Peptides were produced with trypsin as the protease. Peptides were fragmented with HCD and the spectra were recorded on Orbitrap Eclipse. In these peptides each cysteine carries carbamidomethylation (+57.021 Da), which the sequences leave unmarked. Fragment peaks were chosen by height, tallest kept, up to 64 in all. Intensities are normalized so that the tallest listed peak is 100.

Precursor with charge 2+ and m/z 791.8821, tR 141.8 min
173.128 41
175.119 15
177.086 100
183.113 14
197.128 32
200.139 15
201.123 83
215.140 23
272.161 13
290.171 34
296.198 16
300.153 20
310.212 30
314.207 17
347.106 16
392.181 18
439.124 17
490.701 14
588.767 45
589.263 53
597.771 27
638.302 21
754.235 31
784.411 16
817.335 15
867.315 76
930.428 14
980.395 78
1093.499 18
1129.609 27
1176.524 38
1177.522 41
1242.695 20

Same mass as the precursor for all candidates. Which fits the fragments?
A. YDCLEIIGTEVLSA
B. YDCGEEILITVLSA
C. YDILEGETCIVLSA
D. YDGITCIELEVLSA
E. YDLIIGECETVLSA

Candidate B.

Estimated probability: 0.99
Peak identities:
177.086 y2
272.161 y3-H2O
290.171 y3
296.198 internal ITV-H2O
314.207 internal ITV
439.124 b3
754.235 b6
867.315 b7
980.395 b8
1093.499 b9
1176.524 b10-H2O
1177.522 b10-H2O+i